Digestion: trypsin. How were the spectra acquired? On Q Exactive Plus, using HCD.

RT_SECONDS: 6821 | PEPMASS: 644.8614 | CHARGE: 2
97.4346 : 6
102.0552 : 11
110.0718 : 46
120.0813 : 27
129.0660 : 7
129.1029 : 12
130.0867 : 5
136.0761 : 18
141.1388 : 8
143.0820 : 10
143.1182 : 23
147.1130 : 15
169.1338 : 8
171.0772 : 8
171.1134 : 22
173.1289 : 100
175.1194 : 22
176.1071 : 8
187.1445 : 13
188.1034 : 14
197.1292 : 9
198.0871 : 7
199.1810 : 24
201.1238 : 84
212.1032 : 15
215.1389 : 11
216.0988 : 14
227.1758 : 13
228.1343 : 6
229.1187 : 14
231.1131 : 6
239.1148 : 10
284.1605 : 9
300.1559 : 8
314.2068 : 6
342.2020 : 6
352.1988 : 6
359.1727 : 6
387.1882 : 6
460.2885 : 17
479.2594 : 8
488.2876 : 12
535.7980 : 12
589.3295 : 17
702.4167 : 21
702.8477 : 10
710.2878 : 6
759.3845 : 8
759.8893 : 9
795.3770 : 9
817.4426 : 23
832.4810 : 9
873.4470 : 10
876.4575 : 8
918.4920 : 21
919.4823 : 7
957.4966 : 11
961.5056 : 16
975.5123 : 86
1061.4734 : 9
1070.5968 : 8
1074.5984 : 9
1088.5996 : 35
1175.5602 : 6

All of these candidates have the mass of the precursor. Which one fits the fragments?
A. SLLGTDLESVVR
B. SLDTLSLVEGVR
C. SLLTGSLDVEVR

The answer is A. The b and y ion matches total 10 for A, 3 for B and 6 for C.

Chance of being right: 99%
Fragment ions:
  175.12 y1
  460.29 y4
  589.33 y5
  702.42 y6
  817.44 y7
  918.49 y8
  975.51 y9
  1088.60 y10
  201.12 b2
  314.21 b3
  957.50 y9-H2O
  479.26 y9-H2O^2+
  535.80 y10-H2O^2+
  173.13 a2
  143.12 int(LG-CO)
  171.11 int(LG)
  199.18 int(LL-CO)
  227.18 int(LL)
  229.12 int(DL)
  387.19 int(LGTD)
  102.06 imm. E